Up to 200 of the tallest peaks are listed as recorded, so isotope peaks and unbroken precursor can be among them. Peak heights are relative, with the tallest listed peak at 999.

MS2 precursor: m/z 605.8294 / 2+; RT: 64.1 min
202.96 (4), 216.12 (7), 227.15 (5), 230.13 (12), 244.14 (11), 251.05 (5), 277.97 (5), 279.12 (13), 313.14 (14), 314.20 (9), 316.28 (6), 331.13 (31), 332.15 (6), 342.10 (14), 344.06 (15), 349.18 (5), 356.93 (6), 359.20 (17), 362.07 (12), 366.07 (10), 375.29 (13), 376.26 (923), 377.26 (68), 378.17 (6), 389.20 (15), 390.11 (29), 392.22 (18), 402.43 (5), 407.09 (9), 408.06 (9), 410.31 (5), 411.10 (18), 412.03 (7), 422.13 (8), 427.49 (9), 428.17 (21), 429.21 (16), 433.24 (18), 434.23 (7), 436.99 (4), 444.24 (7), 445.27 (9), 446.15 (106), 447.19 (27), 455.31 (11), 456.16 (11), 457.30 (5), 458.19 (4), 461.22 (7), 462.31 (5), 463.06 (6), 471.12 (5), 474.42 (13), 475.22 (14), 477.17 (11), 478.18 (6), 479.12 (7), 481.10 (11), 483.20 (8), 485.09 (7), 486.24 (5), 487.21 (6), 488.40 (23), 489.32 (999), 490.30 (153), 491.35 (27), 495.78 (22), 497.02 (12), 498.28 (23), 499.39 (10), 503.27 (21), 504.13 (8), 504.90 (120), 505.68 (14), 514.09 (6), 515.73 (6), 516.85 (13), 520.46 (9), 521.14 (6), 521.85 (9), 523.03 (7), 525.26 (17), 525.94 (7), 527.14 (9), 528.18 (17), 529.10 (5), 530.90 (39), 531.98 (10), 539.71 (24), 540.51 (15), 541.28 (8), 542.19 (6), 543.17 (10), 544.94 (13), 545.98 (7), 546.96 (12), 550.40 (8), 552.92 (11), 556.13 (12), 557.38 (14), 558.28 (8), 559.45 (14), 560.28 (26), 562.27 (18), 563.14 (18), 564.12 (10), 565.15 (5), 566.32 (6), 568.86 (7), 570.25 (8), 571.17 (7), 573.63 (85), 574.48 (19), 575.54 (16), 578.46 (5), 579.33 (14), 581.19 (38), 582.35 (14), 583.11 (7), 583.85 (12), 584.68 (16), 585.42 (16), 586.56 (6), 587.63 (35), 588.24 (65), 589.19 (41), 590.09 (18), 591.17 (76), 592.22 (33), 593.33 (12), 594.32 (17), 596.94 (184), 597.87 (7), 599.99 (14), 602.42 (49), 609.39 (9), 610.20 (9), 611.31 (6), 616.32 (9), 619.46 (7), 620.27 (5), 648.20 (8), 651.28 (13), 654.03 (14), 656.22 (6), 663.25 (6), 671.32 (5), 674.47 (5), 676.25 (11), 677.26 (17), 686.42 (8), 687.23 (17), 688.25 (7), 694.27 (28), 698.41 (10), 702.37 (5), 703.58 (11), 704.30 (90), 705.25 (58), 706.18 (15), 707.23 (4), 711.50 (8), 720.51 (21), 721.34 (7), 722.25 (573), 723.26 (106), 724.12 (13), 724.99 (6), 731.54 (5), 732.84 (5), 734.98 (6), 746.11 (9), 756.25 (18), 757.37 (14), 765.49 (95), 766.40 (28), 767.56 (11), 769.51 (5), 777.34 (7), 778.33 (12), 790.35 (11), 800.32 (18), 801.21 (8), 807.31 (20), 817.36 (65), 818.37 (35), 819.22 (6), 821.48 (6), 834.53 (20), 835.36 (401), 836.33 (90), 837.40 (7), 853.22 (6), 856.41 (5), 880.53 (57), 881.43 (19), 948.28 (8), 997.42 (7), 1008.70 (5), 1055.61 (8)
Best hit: SDQDYILK(tmt) (secure)
PTMs: a TMT 6/10/11-plex tag on K8
Theoretical neutral mass: 1209.6444 Da
Matched intensity: 67%
Bond coverage: 6 of 7
Protein match: Proliferation-associated protein 2G4 (PA2G4, Q9UQ80)
Peaks accounted for: 376.26: y1 | 489.32: y2 | 602.42: y3 | 765.49: y4 | 880.53: y5 | 504.90: y6^2+ | 331.13: b3 | 446.15: b4 | 722.25: b6 | 835.36: b7 | 495.78: y6-H2O^2+ | 428.17: b4-H2O | 591.17: b5-H2O | 704.30: b6-H2O | 817.36: b7-H2O | 581.19: a5 | 694.27: a6 | 596.94: p-H2O^2+ | 377.26: y1 isotope | 447.19: b4 isotope | 490.30: y2 isotope | 723.26: b6 isotope | 766.40: y4 isotope | 836.33: b7 isotope | 881.43: y5 isotope

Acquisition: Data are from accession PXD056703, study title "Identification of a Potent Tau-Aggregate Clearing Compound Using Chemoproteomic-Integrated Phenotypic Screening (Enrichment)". Species of origin: Homo sapiens. Recorded for this sample: strain: SH-SY5Y; material: cell lysate; extract: streptavidin enrichment of probe-labelled proteins. The sample was digested using trypsin. MS instrument: Orbitrap Fusion Lumos | fragmentation: CID. MS2 resolution: low (0.5 m/z tolerance).